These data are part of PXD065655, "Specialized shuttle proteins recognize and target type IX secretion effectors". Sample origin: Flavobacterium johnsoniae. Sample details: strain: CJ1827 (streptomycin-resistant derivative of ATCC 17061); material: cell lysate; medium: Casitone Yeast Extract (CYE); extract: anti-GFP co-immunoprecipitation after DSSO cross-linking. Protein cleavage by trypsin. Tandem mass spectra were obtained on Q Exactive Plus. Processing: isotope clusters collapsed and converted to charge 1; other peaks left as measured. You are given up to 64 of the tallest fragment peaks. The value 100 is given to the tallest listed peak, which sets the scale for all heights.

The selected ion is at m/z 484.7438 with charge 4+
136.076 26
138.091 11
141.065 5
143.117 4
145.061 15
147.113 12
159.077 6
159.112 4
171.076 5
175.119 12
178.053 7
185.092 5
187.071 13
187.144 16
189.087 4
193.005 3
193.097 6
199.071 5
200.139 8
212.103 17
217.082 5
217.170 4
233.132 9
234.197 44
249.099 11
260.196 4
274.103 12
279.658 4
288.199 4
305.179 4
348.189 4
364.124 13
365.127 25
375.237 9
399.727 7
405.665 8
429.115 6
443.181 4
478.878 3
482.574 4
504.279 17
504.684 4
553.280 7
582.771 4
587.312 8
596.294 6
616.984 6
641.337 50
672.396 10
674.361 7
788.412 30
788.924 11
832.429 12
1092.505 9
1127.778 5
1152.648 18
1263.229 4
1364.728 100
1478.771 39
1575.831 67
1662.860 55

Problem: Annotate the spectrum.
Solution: 145.061 b2, 159.077 int GE-CO, 175.119 y1, 185.092 int SP, 187.071 int GE, 189.087 int ES-CO, 199.071 int ES-H2O, 212.103 int PN, 217.082 int ES, 274.103 b3, 288.199 y2, 375.237 y3, 504.279 y4, 582.771 b11-H2O²⁺, 616.984 y16³⁺, 641.337 y5, 674.361 y11-NH3²⁺, 788.412 y13²⁺, 1152.648 y9, 1364.728 y11, 1478.771 y12, 1575.831 y13, 1662.860 y14

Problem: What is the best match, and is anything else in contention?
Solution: SGESPNPDRELIHESLR
Confidence in the match: near certain
Next best: nothing close

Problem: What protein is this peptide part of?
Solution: RNA polymerase primary sigma factor (rpoD, Q5ICN4), residues 200 to 216.

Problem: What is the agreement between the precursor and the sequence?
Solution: Against the calculated m/z of 484.7434, the error is +0.8 ppm.